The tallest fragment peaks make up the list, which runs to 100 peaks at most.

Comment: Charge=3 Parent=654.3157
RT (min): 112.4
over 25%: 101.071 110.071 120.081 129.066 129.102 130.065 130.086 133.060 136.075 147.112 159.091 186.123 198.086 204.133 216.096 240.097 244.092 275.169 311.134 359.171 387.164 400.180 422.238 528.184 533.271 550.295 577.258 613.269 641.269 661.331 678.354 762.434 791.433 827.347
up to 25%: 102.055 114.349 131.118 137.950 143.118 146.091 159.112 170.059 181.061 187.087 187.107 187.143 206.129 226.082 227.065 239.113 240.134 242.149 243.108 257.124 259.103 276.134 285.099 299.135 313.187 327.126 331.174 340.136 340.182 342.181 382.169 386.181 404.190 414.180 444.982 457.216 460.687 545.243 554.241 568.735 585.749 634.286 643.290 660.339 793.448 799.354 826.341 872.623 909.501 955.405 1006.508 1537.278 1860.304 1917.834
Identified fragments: y1 = 147.11, y2 = 204.13, y3 = 275.17, y4 = 422.24, y5 = 550.30, y6 = 678.35, y7 = 791.43, b2 = 244.09, b4 = 528.18, b5 = 641.27, b6 = 827.35, b6²⁺ = 414.18, b7 = 955.41, b9²⁺ = 585.75, y1-H2O = 129.10, y1-NH3 = 130.09, y2-H2O = 186.12, y2-NH3 = 187.11, y5-NH3 = 533.27, y6-NH3 = 661.33, b2-H2O = 226.08, b2-NH3 = 227.07, b3-CH4SO = 327.13, a2 = 216.10, a6 = 799.35, int AG = 129.07, int LQ = 242.15, int QN = 243.11, int QQ = 257.12, int QF = 276.13, int M[Oxidation]H = 285.10, int QQF = 404.19, Q immonium = 101.07, H immonium = 110.07, F immonium = 120.08, W immonium = 159.09
Best match: DQM[Oxidation]HLWQNTLQQFAGK (firm)
Modified residues: oxidation on M3
Explained intensity: 59%
Measured neutral mass: 1959.925 Da
Order not fixed by the main ion series: D1-Q2, M3-H4, N8-T9

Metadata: Protease for the digest: trypsin. The instrument in this experiment was Q Exactive; ions were fragmented by HCD.